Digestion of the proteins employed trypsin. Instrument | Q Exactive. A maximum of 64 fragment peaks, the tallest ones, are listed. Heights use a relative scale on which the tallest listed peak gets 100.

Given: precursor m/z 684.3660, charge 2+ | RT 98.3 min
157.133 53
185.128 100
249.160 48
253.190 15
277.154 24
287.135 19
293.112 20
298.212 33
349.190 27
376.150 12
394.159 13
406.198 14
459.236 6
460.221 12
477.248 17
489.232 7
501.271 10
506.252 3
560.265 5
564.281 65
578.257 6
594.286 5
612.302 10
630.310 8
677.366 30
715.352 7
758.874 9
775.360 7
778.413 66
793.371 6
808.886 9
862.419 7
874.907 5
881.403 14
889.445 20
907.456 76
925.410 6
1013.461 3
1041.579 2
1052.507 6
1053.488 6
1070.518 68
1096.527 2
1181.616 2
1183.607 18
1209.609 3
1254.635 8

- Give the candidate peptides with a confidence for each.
  LALYETISQAMK
P(correct): 0.99

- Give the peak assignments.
  - 157.13: a2
- 185.13: b2
- 249.16: int(LY-28)
- 277.15: int(LY)
- 287.14: int(SQA)
- 293.11: int(YE)
- 298.21: b3
- 349.19: y3
- 376.15: int(YET-18)
- 394.16: int(YET)
- 406.20: int(LYE)
- 459.24: y4-18
- 460.22: y4-17
- 477.25: y4
- 564.28: y5
- 677.37: y6
- 778.41: y7
- 889.45: y8-18
- 907.46: y8
- 1052.51: y9-18
- 1053.49: y9-17
- 1070.52: y9
- 1183.61: y10
- 1254.64: y11

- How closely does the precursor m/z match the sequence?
  With a calculated m/z of 684.3656, the error comes to +0.6 ppm.

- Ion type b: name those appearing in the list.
  b2 and b3.

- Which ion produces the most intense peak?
  The identity of the m/z 185.128 peak is b2: the first 2 residues (LA), charge 1+.